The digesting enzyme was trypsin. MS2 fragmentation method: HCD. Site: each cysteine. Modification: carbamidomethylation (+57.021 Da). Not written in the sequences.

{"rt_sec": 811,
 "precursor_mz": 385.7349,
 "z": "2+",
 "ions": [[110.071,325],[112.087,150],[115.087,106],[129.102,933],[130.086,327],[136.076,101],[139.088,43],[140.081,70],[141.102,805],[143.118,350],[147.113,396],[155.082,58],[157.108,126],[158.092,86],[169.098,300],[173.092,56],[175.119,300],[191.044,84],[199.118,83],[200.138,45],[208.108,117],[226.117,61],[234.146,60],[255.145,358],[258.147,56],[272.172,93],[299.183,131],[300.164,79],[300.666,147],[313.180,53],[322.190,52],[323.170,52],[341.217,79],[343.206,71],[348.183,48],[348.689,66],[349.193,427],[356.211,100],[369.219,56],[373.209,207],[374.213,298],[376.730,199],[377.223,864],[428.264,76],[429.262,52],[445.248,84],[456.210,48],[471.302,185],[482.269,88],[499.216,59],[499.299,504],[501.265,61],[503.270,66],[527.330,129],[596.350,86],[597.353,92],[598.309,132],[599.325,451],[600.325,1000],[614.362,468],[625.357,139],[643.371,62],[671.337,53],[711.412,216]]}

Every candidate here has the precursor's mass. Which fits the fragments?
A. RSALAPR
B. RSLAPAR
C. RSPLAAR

Final answer: A, RSALAPR. Matched b and y ions per candidate: 8 for A, 6 for B and 4 for C.

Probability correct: 0.95
Labelled peaks: 112.087 immonium R-NH3; 157.108 y1-H2O; 158.092 y1-NH3; 175.119 y1; 255.145 y2-NH3; 272.172 y2; 343.206 y3; 376.730 parent-H2O 2+; 377.223 parent-NH3 2+; 428.264 b4; 471.302 a5; 482.269 b5-NH3; 499.299 b5; 527.330 y5; 596.350 b6; 614.362 y6